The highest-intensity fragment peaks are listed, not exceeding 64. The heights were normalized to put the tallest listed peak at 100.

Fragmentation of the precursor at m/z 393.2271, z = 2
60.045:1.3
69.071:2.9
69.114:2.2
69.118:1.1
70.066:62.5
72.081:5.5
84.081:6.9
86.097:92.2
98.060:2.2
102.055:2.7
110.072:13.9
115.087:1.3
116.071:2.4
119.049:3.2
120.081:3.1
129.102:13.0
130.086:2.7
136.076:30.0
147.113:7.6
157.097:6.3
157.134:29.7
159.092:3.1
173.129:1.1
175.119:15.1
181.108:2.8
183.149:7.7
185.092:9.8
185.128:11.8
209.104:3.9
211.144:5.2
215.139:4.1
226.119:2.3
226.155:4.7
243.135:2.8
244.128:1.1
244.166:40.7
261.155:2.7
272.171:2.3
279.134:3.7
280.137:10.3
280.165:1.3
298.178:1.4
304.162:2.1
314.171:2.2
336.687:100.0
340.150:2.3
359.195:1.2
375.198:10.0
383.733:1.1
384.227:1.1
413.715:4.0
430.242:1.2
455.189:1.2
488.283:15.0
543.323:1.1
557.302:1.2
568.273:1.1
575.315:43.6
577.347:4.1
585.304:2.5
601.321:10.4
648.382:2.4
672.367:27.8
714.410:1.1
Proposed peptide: IPSLAER
Probability: 99%
Other possibilities: nothing close
Elemental formula: C34H60N10O11
Monoisotopic mass: 784.4443 Da
Precursor mass error: -5.9 ppm
Explained intensity: 67%
Bond coverage: 6 of 6
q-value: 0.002
Observed mass: 784.440 Da
Peak assignments:
60.045	imm. S
70.066	imm. P
86.097	imm. L/I
102.055	imm. E
157.097	internal PS-28
157.134	internal LA-28
175.119	y1
183.149	a2
185.092	internal PS
185.128	internal LA
211.144	b2
280.165	b3-18
298.178	b3
304.162	y2
314.171	internal LAE
336.687	y6^2
375.198	y3
384.227	p-18^2
488.283	y4
557.302	y5-18
575.315	y5
672.367	y6

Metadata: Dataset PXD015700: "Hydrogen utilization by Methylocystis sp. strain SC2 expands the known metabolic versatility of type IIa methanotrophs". Species: Methylocystis hydrogenophila. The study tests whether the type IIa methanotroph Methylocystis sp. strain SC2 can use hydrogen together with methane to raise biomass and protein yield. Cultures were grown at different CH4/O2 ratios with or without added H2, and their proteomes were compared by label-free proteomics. Sample conditions: strain: SC2; material: cells. For digestion, trypsin was used. Recorded on Q Exactive.